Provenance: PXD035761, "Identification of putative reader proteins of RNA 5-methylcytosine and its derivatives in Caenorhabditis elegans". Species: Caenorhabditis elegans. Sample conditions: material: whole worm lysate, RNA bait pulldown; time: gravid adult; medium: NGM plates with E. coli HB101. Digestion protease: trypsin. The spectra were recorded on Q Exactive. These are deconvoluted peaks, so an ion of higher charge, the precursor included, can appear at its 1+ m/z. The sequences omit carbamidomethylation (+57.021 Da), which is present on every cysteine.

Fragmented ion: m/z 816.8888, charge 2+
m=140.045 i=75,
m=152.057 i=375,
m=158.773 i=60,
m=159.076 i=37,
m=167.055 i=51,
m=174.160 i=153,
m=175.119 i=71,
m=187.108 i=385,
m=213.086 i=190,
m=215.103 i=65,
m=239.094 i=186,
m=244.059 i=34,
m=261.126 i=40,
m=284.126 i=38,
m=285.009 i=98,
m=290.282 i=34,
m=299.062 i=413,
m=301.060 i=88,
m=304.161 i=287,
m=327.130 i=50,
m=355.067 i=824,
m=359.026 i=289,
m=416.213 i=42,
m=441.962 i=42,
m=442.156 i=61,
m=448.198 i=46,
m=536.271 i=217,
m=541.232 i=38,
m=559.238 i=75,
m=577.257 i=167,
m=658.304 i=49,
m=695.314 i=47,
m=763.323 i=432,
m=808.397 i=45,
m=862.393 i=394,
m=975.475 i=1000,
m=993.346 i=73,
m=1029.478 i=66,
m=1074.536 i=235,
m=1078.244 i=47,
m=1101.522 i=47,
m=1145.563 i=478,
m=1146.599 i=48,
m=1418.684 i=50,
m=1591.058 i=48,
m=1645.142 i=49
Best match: DVSN(deam)AAVIVADSADER
How sure: 0.98
PTMs: deamidation on N4 | Backbone bonds with an ion: 8 of 15 | Protein: Lipid droplet localized protein (ldp-1, Q9GZE9) | Protein positions: 58-73 | Precursor neutral mass: 1631.763 Da
Interpreted peaks: int SA = 159.08 | y1+ = 175.12 | a2+ = 187.11 | b2+ = 215.10 | b3-H2O+ = 284.13 | y2+ = 304.16 | b6-H2O+ = 541.23 | b6+ = 559.24 | y5+ = 577.26 | b7+ = 658.30 | y7+ = 763.32 | y8+ = 862.39 | y9+ = 975.48 | y10+ = 1074.54 | y14+ = 1418.68